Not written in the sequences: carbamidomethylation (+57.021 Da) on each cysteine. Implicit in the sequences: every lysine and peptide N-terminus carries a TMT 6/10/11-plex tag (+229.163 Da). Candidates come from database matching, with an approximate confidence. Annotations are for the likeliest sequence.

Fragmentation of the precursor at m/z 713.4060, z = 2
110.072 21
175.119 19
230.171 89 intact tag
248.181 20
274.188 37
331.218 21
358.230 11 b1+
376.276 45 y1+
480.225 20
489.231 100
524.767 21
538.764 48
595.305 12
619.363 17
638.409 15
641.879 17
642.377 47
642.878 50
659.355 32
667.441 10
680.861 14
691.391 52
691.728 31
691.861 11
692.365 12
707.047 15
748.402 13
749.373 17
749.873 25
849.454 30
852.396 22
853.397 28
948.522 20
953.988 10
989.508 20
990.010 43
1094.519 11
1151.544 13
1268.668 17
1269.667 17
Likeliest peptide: QAISEYEK - 0.90
Precursor error: +4.0 ppm
Backbone bonds with an ion: 2 of 7
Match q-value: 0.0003
Precursor neutral mass: 1424.797 Da

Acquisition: Derived from Rattus norvegicus. Experimental condition: material: adenohypophysis; multiplexed conditions: negative control and GnRH (gonadorelin) treated. The proteins had been digested by trypsin. Spectra were acquired by HCD fragmentation; the instrument was Q Exactive HF.